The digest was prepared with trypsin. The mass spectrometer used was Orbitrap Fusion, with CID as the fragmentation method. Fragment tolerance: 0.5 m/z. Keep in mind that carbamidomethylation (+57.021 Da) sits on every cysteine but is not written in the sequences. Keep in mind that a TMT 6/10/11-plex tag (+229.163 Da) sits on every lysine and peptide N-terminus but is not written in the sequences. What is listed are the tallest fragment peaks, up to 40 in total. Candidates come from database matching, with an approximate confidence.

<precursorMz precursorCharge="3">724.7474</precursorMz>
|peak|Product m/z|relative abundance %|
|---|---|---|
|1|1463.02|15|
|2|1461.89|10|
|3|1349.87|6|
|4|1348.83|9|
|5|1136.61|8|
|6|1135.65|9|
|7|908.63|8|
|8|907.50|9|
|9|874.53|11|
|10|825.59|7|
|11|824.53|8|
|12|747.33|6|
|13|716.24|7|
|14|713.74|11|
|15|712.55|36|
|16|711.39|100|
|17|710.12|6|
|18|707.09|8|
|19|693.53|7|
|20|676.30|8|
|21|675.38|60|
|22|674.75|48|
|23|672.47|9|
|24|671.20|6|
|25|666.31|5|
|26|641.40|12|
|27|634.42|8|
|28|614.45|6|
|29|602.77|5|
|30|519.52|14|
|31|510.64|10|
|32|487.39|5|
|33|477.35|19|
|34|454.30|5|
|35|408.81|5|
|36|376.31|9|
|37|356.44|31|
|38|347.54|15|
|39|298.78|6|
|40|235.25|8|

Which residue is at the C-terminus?
K, lysine.

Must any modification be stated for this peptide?
None.

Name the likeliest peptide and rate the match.
IYQLCIDNVIPHTK (0.99)

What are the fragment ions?
| m/z | ion |
|---|---|
| 376.31 | y1 |
| 477.35 | y2 |
| 614.45 | y3 |
| 711.39 | y4 |
| 356.44 | y4 2+ |
| 824.53 | y5 |
| 519.52 | y7 2+ |
| 634.42 | b3 |
| 907.50 | b5 |
| 454.30 | b5 2+ |
| 1135.65 | b7 |
| 1348.83 | b9 |
| 674.75 | b9 2+ |
| 1461.89 | b10 |
| 693.53 | y4-H2O |
| 712.55 | y4 iso1 |
| 1136.61 | b7 iso1 |
| 1349.87 | b9 iso1 |